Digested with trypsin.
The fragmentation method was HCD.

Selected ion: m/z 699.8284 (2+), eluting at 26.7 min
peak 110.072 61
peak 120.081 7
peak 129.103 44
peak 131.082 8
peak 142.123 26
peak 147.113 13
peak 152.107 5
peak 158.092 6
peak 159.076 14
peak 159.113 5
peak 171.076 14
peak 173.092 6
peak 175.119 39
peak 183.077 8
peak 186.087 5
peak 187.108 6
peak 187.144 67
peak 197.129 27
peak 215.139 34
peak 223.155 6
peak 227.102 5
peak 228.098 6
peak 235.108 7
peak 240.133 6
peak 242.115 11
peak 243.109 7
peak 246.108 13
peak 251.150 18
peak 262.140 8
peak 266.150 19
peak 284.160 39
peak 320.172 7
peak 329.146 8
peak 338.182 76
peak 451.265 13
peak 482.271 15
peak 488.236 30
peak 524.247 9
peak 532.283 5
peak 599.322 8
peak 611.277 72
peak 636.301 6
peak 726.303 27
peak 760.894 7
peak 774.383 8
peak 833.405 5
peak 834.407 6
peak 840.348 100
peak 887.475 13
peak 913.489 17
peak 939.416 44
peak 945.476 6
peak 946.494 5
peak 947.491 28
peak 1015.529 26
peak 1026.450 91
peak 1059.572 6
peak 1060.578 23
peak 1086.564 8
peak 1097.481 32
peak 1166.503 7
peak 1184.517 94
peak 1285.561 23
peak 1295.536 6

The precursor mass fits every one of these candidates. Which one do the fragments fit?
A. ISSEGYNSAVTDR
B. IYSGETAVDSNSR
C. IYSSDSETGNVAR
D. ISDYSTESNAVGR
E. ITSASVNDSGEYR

E
The counts of b and y ions that match are 2 for A, 2 for B, 3 for C, 3 for D and 12 for E.

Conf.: 99%
Annotated peaks: 175.119: y1+, 338.182: y2+, 524.247: y4+, 611.277: y5+, 726.303: y6+, 840.348: y7+, 939.416: y8+, 1026.450: y9+, 1097.481: y10+, 1184.517: y11+, 1285.561: y12+, 215.139: b2+, 158.092: y1-NH3+, 320.172: y2-H2O+, 1166.503: y11-H2O+, 197.129: b2-H2O+, 284.160: b3-H2O+, 187.144: a2+, 131.082: SA-CO internal, 159.076: SA internal, 159.113: SV-CO internal, 187.108: SV internal, 228.098: SAS-H2O internal, 246.108: SAS internal, 329.146: VND internal